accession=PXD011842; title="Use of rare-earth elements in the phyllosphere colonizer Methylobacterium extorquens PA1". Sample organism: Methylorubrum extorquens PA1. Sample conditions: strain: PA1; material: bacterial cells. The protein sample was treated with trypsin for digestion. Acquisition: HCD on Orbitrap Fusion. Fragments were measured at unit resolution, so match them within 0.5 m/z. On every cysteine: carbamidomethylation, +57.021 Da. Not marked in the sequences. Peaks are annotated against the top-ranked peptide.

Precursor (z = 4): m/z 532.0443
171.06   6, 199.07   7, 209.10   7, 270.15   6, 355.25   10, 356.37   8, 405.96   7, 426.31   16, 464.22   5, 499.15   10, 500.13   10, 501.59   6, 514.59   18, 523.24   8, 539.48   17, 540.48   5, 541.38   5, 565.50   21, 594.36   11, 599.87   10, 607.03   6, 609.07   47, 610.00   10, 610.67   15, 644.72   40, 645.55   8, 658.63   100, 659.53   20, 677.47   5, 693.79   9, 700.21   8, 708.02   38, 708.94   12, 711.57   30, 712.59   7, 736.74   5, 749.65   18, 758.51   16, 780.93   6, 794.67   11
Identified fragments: 355.25 = y3 | 426.31 = y4 | 539.48 = y5 | 610.67 = y6 | 711.57 = y7 | 405.96 = y8^2 | 499.15 = y10^2 | 565.50 = b10^2 | 609.07 = b11^2 | 658.63 = b12^2 | 708.02 = b13^2 | 758.51 = b14^2 | 599.87 = b11-H2O^2 | 749.65 = b14-H2O^2 | 540.48 = y5 M+1 | 712.59 = y7 M+1
Peptide: FRSGEPLRADSVVTAIAHAK
Certainty: probable, 90%
Monoisotopic mass: 2124.1440 Da
Error: +1.9 ppm
Explained intensity: 61%
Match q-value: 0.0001
Source protein: Phosphoglucosamine mutase (glmM, A9W9G7)
Order not shown by the fragments: F1-D10, H18-K20